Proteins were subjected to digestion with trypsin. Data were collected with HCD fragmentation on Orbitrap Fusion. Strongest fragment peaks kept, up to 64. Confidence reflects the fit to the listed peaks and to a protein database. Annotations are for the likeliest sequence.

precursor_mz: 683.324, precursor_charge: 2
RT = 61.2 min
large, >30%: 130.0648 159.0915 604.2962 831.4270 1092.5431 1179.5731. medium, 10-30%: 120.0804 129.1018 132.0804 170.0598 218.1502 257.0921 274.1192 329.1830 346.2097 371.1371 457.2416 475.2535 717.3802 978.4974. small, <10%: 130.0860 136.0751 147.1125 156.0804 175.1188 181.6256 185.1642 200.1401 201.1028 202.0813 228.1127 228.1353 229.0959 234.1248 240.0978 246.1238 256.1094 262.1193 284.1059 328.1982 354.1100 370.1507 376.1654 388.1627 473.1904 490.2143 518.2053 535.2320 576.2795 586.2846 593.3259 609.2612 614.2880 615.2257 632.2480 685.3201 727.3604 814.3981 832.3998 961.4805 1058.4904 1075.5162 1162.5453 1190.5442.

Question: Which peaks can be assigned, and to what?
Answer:
mz,ion
120.0804,F immonium
129.1018,y1-18
130.0860,y1-17
147.1125,y1
159.0915,W immonium
200.1401,y2-18
202.0813,int(SN)
218.1502,y2
228.1353,int(NL)
234.1248,int(NF-28)
246.1238,a2
256.1094,b2-18
262.1193,int(NF)
274.1192,b2
328.1982,y3-18
329.1830,y3-17
346.2097,y3
370.1507,b3-18
371.1371,b3-17
376.1654,int(NFN)
388.1627,b3
457.2416,y4-18
475.2535,y4
518.2053,b4-17
535.2320,b4
586.2846,y5-18
604.2962,y5
632.2480,b5-17
717.3802,y6
814.3981,y7-17
831.4270,y7
978.4974,y8
1075.5162,y9-17
1092.5431,y9
1162.5453,y10-17
1179.5731,y10

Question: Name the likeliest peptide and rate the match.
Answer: WSNFNLEEQAK
Certainty: 99%
Also possible: none close

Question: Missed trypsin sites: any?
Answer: No, none.

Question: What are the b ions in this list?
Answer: b2, b3 and b4.

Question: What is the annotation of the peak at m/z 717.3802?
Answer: Peak m/z 717.3802 -> y6: the last 6 residues (LEEQAK), charge 1+.

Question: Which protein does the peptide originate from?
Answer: Trifunctional UDP-glucose 4,6-dehydratase/UDP-4-keto-6-deoxy-D-glucose 3,5-epimerase/UDP-4-keto-L-rhamnose-reductase RHM3 (RHM3, Q9LH76), residues 613 to 623; number of other genes with the same peptide: 2.